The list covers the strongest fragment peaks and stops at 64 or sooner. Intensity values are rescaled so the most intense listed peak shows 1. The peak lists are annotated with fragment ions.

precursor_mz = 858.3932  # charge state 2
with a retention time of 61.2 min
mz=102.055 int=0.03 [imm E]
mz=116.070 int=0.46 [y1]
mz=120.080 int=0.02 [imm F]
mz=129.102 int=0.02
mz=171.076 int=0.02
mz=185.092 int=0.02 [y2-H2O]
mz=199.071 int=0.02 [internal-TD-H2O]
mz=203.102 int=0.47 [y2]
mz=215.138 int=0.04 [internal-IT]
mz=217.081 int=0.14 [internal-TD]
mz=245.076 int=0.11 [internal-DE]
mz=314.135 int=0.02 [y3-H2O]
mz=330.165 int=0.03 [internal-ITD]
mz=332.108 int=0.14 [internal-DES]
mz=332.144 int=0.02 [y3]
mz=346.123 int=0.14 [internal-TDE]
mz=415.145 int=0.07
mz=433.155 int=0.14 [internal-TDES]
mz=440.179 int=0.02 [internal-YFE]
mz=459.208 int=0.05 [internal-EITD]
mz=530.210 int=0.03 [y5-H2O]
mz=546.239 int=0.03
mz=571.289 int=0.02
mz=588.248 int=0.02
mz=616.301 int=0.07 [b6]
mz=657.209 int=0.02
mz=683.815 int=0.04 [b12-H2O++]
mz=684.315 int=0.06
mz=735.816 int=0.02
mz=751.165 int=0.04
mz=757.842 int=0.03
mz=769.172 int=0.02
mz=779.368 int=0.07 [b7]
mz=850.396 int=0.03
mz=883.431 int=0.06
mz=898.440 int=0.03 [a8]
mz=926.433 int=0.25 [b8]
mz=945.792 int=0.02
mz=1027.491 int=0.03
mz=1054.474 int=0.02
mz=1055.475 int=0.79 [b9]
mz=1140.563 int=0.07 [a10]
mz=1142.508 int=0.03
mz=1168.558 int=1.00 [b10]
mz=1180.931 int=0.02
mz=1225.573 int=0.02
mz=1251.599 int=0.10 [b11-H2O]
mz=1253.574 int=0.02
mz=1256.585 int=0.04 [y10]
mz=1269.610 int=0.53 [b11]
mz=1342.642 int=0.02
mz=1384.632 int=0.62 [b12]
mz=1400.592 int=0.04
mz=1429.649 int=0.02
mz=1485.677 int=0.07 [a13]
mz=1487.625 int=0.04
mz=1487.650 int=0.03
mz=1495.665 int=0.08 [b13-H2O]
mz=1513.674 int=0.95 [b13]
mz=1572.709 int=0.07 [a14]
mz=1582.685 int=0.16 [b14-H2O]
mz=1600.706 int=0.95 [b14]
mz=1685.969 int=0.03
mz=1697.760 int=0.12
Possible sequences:
#1 GDSSIRYFEITDESP (very high, 99%)
Mods: none
Formula: C74H110N18O29
Calculated mass: 1714.7686 Da
Error: +1.9 ppm
Matched intensity: 89%
Protein: Coronin (CORO1C, A0AAA9SY31)
Organism: Bos taurus
Observed mass: 1714.772 Da
Order not shown by the fragments: G1-I5

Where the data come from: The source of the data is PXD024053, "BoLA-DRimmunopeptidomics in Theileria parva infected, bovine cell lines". The analysed material came from Bos taurus. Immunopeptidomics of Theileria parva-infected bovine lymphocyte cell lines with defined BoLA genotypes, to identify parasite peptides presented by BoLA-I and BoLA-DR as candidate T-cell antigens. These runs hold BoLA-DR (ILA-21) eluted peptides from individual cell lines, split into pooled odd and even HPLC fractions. A protease was not used on the sample before the peptides were measured.